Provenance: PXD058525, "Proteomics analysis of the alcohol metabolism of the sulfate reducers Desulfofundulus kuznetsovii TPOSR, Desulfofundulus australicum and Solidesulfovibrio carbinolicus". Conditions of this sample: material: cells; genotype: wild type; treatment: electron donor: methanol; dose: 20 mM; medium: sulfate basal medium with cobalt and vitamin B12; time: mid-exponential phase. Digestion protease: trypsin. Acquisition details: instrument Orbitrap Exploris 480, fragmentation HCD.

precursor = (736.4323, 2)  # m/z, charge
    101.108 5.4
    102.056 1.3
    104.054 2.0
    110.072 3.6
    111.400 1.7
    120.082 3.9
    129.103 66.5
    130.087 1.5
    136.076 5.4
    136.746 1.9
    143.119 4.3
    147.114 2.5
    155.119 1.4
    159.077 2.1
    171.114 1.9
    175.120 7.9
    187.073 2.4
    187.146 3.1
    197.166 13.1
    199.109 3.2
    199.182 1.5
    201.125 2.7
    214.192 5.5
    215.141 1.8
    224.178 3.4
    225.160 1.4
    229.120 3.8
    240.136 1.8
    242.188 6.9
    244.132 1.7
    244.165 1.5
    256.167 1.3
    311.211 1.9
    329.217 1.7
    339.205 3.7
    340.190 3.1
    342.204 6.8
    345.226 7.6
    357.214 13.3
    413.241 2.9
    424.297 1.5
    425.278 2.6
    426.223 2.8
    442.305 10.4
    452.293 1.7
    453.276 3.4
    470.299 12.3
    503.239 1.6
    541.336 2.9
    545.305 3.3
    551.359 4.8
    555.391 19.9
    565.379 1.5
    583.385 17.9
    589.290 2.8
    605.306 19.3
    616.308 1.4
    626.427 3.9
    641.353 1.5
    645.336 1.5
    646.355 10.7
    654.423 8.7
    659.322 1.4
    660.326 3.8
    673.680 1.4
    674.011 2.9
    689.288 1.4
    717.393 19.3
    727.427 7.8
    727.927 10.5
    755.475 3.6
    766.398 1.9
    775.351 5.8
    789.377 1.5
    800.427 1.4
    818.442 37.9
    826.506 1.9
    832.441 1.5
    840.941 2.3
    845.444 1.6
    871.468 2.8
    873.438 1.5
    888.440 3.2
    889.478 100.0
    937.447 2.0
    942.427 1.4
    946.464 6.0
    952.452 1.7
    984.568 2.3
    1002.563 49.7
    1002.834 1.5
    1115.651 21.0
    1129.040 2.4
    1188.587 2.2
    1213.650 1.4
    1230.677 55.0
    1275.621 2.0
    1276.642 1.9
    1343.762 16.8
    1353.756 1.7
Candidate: KIDLIATATAEGIR
Reliability: 0.99
Modifications: none; Molecular formula: C64H114N18O21; Mass error: +6.4 ppm; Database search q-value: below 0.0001; Order taken from the database: A10-E11, G12-I13
Fragment ions: 101.11 (a1) | 102.06 (E immonium) | 143.12 (GI-CO internal) | 171.11 (GI internal) | 175.12 (y1) | 201.13 (ID-CO internal) | 214.19 (a2) | 224.18 (b2-H2O) | 225.16 (b2-NH3) | 229.12 (ID internal) | 242.19 (b2) | 244.13 (ATA internal) | 329.22 (a3) | 339.21 (b3-H2O) | 340.19 (b3-NH3) | 342.20 (IDL internal) | 345.23 (y3) | 357.21 (b3) | 413.24 (DLIA internal) | 442.31 (a4) | 452.29 (b4-H2O) | 453.28 (b4-NH3) | 470.30 (b4) | 545.31 (y5) | 555.39 (a5) | 565.38 (b5-H2O) | 583.39 (b5) | 626.43 (a6) | 646.36 (y6) | 654.42 (b6) | 717.39 (y7) | 727.43 (precursor-H2O++) | 727.93 (precursor-H2O++ M+1) | 755.48 (b7) | 800.43 (y8-H2O) | 818.44 (y8) | 826.51 (b8) | 871.47 (y9-H2O) | 889.48 (y9) | 1002.56 (y10) | 1115.65 (y11) | 1213.65 (y12-NH3) | 1230.68 (y12) | 1343.76 (y13)
Further peaks fit a co-eluting peptide: GEKGMADKLSGELLDAYHNR, charge 3, m/z 735.37; its peaks: 187.07 (b2) | 426.22 (y3) | 589.29 (y4) | 660.33 (y5) | 775.35 (y6) | 888.44 (y7)